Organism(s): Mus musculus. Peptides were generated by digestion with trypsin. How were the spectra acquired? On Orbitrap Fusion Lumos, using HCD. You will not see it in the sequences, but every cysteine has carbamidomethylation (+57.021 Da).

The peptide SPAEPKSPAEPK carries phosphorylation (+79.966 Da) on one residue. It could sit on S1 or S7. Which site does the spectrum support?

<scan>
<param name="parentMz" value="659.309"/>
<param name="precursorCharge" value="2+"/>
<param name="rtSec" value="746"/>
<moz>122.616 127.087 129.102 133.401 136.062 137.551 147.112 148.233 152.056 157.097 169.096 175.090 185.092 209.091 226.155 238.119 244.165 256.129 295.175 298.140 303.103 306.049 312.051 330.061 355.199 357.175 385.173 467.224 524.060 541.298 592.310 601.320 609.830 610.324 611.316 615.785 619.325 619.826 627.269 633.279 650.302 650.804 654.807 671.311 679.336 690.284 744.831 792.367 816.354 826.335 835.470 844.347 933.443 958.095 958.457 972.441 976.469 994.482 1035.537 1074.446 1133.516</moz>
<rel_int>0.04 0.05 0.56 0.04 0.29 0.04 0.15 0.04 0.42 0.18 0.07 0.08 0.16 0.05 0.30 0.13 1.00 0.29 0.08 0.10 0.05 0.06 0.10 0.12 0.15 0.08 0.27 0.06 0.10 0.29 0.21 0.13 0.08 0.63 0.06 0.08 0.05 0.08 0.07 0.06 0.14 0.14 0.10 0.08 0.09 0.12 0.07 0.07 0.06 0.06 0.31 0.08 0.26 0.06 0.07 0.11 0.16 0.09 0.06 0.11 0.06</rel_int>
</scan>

Answer: S7 (SPAEPKS[Phospho]PAEPK). S7, not S1, is consistent with b3 at 256.129, b4 at 385.173 and y8 at 933.443.

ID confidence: very high, 99%
Fragment ions: 129.102: y1-H2O, 147.112: y1, 157.097: a2, 169.096: internal PA, 185.092: b2, 226.155: y2-H2O, 238.119: b3-H2O, 244.165: y2, 256.129: b3, 298.140: internal PAE, 355.199: y3-H2O, 357.175: a4, 385.173: b4, 467.224: y8++, 541.298: y5, 592.310: b6-H2O, 610.324: b6, 615.785: y11++, 650.302: p-H2O++, 650.804: p-H2O++ M+1, 679.336: b7-H3PO4, 690.284: y6-H2O, 835.470: y8-H3PO4, 933.443: y8, 976.469: b10-H3PO4, 1035.537: y10-H3PO4, 1074.446: b10, 1133.516: y10